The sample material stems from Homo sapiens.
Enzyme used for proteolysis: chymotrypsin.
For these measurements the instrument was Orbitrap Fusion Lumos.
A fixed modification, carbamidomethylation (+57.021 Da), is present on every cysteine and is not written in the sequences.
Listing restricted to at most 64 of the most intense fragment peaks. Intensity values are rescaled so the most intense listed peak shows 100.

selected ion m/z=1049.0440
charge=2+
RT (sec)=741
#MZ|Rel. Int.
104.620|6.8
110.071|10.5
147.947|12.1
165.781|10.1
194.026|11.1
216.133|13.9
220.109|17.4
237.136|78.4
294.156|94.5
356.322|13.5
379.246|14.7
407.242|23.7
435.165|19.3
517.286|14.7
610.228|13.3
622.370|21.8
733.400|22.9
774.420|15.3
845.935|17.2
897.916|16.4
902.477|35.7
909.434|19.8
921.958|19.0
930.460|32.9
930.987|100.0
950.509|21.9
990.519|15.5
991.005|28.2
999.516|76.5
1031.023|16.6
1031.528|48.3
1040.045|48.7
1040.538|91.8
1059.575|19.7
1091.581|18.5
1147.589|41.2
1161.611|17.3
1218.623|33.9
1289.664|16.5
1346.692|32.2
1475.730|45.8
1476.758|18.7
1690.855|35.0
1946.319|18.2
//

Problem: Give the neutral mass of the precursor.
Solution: Neutral mass: 2096.073 Da; formula: (m/z − 1.00728) × 2.

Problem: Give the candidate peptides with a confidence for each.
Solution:
1. VHGLSKEQASASGAQKGRTQG - 0.99

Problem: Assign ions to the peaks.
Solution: 110.071 imm H, 216.133 internal SK, 237.136 b2, 294.156 b3, 379.246 a4, 407.242 b4, 622.370 b6, 733.400 b7-H2O, 774.420 y7, 845.935 y17^2, 902.477 y9, 930.987 y19^2, 950.509 b9, 990.519 y20-H2O^2, 991.005 y20-NH3^2, 999.516 y20^2, 1040.045 prec-H2O^2, 1040.538 prec-NH3^2, 1147.589 y12, 1218.623 y13, 1346.692 y14, 1475.730 y15, 1690.855 y17

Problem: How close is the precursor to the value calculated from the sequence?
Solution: Error in ppm: +0.6 (calculated m/z 1049.0434).